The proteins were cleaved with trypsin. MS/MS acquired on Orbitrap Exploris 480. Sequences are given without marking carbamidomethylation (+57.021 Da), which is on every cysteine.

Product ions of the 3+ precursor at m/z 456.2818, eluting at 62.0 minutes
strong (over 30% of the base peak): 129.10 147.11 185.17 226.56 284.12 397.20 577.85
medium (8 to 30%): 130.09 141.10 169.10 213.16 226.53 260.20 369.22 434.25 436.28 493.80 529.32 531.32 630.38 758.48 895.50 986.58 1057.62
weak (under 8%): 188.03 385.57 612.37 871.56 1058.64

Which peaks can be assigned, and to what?
y1+ +K at 147.11, y2+ +I at 260.20, y5+ +GDV at 531.32, y6+ +V at 630.38, y7+ +K at 758.48, y8+ +L at 871.56, y8++ at 436.28, y9+ +D at 986.58, y9++ at 493.80, y10+ +A at 1057.62, y10++ at 529.32, y11++ +P at 577.85, y11+++ at 385.57, b2+ +VL at 213.16, y1-H2O+ at 129.10, y1-NH3+ at 130.09, y6-H2O+ at 612.37, a2+ at 185.17, internal PA-CO at 141.10, internal PA at 169.10, internal PAD at 284.12, internal LPAD at 397.20

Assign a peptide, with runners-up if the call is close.
VLPADLKVGDVIK [99%]